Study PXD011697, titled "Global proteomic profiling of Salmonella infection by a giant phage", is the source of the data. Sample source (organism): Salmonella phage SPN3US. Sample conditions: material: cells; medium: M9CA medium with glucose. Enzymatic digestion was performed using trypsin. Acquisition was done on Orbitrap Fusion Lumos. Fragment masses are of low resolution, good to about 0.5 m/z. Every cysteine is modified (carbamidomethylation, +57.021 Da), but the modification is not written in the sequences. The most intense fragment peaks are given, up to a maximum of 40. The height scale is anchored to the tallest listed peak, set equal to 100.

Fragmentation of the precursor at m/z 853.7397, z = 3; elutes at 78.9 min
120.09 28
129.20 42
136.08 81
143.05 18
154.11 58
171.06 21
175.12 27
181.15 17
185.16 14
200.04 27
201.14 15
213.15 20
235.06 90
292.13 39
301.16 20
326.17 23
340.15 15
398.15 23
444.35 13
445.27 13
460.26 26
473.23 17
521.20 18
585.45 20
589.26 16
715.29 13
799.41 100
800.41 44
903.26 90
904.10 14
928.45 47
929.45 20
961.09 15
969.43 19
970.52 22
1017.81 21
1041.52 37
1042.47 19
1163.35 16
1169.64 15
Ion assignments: 175.12: y1 | 460.26: y4 | 589.26: y5 | 799.41: y7 | 928.45: y8 | 1041.52: y9 | 521.20: y9^2 | 1169.64: y10 | 585.45: y10^2 | 903.26: y15^2 | 1017.81: y17^2 | 1163.35: y19^2 | 235.06: b2 | 398.15: b3 | 120.09: F immonium | 136.08: Y immonium | 800.41: y7 iso1 | 1042.47: y9 iso1
Candidates, best first:
1. SM(ox)YQNDPDLFYKLEPIEGVER: very high
Molecular formula: C114H171N27O38S
Calculated monoisotopic mass: 2558.1999 Da
Matched intensity: 60%
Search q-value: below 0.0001
From protein: 5' nucleotidase, deoxy (Pyrimidine), cytosolic type C protein (NT5C) (SPN3US_0248, G5DEZ1)
Location: 44-64
Protein's organism: Salmonella phage
Observed mass: 2558.197 Da